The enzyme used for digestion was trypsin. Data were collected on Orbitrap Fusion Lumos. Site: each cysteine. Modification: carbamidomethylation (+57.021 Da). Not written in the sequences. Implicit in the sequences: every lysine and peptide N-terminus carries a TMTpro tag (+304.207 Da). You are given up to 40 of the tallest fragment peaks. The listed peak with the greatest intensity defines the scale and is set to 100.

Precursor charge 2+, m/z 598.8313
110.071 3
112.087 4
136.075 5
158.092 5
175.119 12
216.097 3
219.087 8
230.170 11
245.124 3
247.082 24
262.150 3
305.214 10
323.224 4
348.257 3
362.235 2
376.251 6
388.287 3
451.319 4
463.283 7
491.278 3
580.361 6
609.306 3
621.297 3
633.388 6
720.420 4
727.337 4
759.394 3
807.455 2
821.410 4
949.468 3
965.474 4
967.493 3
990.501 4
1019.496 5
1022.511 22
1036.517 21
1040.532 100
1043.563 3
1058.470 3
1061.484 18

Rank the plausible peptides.
ASLGSSQSR (99%)

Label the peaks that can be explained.
112.087 imm. R-NH3, 158.092 y1-NH3, 175.119 y1, 245.124 y2-NH3, 262.150 y2, 305.214 cleaved tag, 348.257 a1, 376.251 b1, 463.283 b2, 621.297 y6, 633.388 b4, 720.420 b5, 807.455 b6, 821.410 y8

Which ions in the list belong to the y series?
y1, y2, y6 and y8.